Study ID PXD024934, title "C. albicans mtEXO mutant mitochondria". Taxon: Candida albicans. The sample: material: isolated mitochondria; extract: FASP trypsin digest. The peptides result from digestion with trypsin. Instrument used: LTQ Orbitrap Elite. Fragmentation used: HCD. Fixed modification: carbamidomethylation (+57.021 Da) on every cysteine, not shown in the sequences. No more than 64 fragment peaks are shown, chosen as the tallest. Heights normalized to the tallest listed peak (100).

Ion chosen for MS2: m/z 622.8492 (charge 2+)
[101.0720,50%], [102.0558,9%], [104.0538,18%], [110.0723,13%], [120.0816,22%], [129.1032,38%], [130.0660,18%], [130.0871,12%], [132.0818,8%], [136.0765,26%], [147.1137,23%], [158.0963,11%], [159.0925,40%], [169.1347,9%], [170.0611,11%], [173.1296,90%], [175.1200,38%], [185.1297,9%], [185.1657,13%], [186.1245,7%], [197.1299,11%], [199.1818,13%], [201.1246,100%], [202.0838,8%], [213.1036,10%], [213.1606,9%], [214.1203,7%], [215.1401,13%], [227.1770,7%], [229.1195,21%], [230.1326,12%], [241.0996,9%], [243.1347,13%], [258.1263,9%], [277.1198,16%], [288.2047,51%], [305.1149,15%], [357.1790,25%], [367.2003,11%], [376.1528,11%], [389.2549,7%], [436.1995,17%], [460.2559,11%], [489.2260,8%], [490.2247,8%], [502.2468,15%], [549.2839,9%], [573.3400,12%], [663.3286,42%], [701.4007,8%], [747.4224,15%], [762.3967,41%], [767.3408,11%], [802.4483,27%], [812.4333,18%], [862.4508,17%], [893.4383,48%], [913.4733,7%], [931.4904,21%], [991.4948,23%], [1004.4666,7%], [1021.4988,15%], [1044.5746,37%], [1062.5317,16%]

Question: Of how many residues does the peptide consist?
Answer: Residue count: 11.

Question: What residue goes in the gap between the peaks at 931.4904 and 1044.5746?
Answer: Gap of 113.0842 observed, consistent with residue mass 113.0841 for leucine or isoleucine (L/I).

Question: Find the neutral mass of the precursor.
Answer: It comes to 1243.684 Da, via (m/z − 1.00728) × 2.

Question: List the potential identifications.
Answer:
1. TVLETQLGDIR (firm)

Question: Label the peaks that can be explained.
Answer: immonium Q at 101.0720, immonium E at 102.0558, a2 at 173.1296, y1 at 175.1200, b2 at 201.1246, y2 at 288.2047, y4 at 460.2559, y5 at 573.3400, y6 at 701.4007, y7 at 802.4483, y8-H2O at 913.4733, y8 at 931.4904, y9 at 1044.5746

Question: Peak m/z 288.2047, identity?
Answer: At m/z 288.2047 the ion is y2, which denotes the last 2 residues (IR), charge 1+.

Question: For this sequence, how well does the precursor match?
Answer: Calculated m/z: 622.8459; error: +5.3 ppm.

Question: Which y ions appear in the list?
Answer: y1, y2, y4, y5, y6, y7, y8 and y9.

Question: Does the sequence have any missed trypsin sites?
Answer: The peptide contains none.